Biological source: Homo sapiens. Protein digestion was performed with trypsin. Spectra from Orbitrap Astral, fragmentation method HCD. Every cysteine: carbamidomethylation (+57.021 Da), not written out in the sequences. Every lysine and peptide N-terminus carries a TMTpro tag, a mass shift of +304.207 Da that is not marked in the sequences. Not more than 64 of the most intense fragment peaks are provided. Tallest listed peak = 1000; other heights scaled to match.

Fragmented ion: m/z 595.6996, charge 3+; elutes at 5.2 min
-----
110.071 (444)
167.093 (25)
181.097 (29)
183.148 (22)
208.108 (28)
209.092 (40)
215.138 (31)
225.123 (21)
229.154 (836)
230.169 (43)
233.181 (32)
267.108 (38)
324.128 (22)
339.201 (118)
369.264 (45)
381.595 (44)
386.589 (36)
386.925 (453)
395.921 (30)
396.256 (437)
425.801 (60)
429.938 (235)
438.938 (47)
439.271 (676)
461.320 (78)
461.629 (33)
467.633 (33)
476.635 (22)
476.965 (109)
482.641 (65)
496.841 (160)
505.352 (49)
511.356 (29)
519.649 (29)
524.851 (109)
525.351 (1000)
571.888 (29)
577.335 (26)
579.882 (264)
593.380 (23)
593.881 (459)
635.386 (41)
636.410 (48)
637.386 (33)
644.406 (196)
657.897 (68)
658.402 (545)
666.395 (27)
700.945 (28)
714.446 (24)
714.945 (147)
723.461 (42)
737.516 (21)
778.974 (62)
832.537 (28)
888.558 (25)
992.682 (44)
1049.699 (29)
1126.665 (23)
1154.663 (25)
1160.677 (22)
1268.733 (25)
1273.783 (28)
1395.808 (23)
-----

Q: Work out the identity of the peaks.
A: y2 +PL (229.154) | b1 +K (737.516) | b1^2 (369.264) | b2^2 +L (425.801) | b3^2 +A (461.320) | b4 +A (992.682) | b4^2 (496.841) | b5 +G (1049.699) | b5^2 (525.351) | b6^2 +H (593.881) | b7^2 +E (658.402) | b8^2 +L (714.945) | b9^2 +Q (778.974) | y3-18 (339.201) | int HE (267.108) | int GHE (324.128) | immonium H (110.071)

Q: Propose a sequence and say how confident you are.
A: KLAAGHELQPL
Chance of being right: 99%

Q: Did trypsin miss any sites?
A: 1, on the C-terminal side of K1.

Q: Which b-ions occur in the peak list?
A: b1, b2, b3, b4, b5, b6, b7, b8 and b9.

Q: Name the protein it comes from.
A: Gap junction alpha-1 protein (GJA1, P17302), residues 346 to 356.